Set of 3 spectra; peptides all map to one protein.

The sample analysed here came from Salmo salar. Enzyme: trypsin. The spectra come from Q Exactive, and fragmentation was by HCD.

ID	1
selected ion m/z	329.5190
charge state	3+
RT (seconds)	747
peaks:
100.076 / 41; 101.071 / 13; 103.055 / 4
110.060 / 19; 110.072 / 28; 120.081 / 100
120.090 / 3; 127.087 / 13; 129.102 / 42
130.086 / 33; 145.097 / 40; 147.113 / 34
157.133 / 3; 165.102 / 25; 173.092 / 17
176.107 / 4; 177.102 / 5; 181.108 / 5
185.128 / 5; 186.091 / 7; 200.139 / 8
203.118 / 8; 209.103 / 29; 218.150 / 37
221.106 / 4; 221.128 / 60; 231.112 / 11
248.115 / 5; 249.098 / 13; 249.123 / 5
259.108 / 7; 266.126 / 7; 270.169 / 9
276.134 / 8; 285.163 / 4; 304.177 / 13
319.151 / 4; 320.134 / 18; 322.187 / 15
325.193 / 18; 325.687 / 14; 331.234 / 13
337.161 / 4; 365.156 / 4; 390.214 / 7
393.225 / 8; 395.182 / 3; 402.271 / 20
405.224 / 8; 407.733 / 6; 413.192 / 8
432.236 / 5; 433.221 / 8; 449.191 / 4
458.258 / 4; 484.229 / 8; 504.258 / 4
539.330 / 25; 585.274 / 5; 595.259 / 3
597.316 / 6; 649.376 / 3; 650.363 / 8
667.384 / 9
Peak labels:
- 147.113: y(1) +K
- 218.150: y(2) +A
- 331.234: y(3) +I
- 402.271: y(4) +A
- 539.330: y(5) +H
- 270.169: y(5)++
- 667.384: y(6) +Q
- 407.733: y(7)++ +F
- 458.258: y(8)++ +T
- 173.092: b(2) +AT
- 585.274: b(5) +FQH
- 129.102: y(1)-H2O
- 130.086: y(1)-NH3
- 200.139: y(2)-H2O
- 650.363: y(6)-NH3
- 325.687: y(6)-NH3++
- 145.097: a(2)
- 157.133: internal AI-CO
- 181.108: internal HA-CO
- 185.128: internal AI
- 209.103: internal HA
- 221.128: internal TF-CO
- 231.112: internal TF-H2O
- 249.123: internal TF
- 266.126: internal QH
- 276.134: internal FQ
- 322.187: internal HAI
- 337.161: internal QHA
- 393.225: internal HAIA
- 413.192: internal FQH
- 484.229: internal FQHA
- 101.071: Q immonium
- 110.072: H immonium
- 120.081: F immonium
Peptide call: ATFQHAIAK [very high]

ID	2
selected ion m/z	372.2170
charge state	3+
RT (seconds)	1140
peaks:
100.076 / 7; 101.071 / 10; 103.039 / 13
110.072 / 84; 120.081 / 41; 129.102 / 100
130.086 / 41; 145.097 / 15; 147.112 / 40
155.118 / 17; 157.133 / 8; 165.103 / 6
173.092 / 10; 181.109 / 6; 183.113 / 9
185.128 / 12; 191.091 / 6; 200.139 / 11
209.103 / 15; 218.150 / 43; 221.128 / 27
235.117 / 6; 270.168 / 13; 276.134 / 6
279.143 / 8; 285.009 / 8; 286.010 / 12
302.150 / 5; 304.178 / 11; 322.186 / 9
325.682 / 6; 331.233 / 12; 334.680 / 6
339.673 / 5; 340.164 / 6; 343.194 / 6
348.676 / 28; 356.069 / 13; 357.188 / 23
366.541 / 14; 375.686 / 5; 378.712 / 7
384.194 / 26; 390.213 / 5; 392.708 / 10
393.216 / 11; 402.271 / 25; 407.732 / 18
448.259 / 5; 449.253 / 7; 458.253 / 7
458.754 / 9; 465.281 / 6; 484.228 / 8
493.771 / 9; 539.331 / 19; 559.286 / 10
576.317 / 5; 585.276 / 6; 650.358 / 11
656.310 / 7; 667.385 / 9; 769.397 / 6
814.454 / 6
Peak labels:
- 147.112: y(1) +K
- 218.150: y(2) +A
- 331.233: y(3) +I
- 402.271: y(4) +A
- 539.331: y(5) +H
- 270.168: y(5)++
- 667.385: y(6) +Q
- 814.454: y(7) +F
- 407.732: y(7)++
- 458.253: y(8)++ +T
- 493.771: y(9)++ +A
- 200.139: b(2) +KA
- 448.259: b(4) +TF
- 576.317: b(5) +Q
- 357.188: b(6)++ +H
- 392.708: b(7)++ +A
- 449.253: b(8)++ +I
- 129.102: y(1)-H2O
- 130.086: y(1)-NH3
- 650.358: y(6)-NH3
- 325.682: y(6)-NH3++
- 183.113: b(2)-NH3
- 559.286: b(5)-NH3
- 348.676: b(6)-NH3++
- 384.194: b(7)-NH3++
- 366.541: precursor-NH3+++
- 145.097: internal AT-CO
- 157.133: internal AI-CO
- 173.092: internal AT
- 181.109: internal HA-CO
- 185.128: internal AI
- 209.103: internal HA
- 276.134: internal FQ
- 322.186: internal HAI
- 484.228: internal FQHA
- 101.071: Q immonium
- 110.072: H immonium
- 120.081: F immonium
Peptide call: KATFQHAIAK [very high]

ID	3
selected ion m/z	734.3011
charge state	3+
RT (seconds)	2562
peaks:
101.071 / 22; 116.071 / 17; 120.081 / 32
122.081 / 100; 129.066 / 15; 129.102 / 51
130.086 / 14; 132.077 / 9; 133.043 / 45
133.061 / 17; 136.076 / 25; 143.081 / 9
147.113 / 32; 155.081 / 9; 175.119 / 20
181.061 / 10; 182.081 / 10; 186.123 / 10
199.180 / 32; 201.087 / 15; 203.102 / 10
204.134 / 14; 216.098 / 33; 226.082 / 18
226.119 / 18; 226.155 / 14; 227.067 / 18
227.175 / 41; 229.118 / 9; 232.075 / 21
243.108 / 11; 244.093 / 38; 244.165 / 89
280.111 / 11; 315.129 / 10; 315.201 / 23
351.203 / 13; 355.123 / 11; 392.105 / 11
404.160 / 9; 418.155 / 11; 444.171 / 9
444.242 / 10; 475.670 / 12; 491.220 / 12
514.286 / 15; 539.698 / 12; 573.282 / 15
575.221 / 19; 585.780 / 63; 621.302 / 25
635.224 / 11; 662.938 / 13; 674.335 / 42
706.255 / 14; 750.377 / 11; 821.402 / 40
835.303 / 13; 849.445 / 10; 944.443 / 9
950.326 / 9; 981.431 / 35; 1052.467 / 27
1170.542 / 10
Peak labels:
- 147.113: y(1) +K
- 244.165: y(2) +P
- 315.201: y(3) +A
- 444.242: y(4) +E
- 573.282: y(5) +E
- 674.335: y(6) +T
- 821.402: y(7) +F
- 981.431: y(8) +C(cam)
- 491.220: y(8)++
- 1052.467: y(9) +A
- 404.160: b(3) +DKC(cam)
- 635.224: b(5) +C(cam)A
- 706.255: b(6) +A
- 835.303: b(7) +E
- 418.155: b(7)++
- 950.326: b(8) +D
- 475.670: b(8)++
- 539.698: b(9)++ +Q
- 575.221: b(10)++ +A
- 129.102: y(1)-H2O
- 130.086: y(1)-NH3
- 226.155: y(2)-H2O
- 226.119: b(2)-H2O
- 315.129: internal DQA
- 392.105: internal C(cam)C(cam)A
- 444.171: internal AEDQ
- 101.071: Q immonium
- 120.081: F immonium
- 133.043: C(cam) immonium
Peptide call: DKC(cam)C(cam)AAEDQAAC(cam)FTEEAPK [very high]

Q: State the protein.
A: Albumin 2 (alb2, Q03156).

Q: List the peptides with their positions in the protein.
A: KATFQHAIAK (200-209), ATFQHAIAK (201-209), DKCCAAEDQAACFTEEAPK (579-597).

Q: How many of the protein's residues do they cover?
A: 5%, that is 29 of 608 residues.